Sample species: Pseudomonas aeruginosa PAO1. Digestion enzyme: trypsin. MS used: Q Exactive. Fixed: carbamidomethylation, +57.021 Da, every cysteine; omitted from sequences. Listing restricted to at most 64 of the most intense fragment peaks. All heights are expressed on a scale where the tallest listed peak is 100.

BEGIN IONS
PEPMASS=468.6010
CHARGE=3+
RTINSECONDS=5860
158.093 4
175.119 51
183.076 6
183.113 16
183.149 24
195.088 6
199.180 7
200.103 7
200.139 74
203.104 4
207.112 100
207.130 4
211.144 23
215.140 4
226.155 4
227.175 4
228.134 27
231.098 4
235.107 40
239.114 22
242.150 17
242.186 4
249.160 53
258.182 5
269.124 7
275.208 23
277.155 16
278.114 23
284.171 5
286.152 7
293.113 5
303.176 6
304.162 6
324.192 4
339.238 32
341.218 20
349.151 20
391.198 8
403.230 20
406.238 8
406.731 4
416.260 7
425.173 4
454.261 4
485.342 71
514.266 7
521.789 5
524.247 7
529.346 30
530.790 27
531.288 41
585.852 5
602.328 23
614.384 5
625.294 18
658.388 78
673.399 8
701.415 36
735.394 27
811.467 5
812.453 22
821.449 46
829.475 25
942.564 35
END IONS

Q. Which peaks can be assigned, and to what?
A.
275.208: y2 +KK
485.342: y4 +PL
614.384: y5 +E
701.415: y6 +S
829.475: y7 +Q
942.564: y8 +L
235.107: b2 +AY
349.151: b3 +N
258.182: y2-NH3
811.467: y7-H2O
812.453: y7-NH3
406.238: y7-H2O++
406.731: y7-NH3++
207.112: a2
339.238: int PLK
341.218: int NLL
391.198: int YNL

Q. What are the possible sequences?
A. AYNLLQSEPLKK
Confidence: 99%
Runners-up: none found
Probable co-eluting peptide: IYELLQR (2+, m/z 467.77): y1 175.119, b2 277.155, y2 303.176, y3 416.260, y4 529.346, y5 658.388, y6 821.449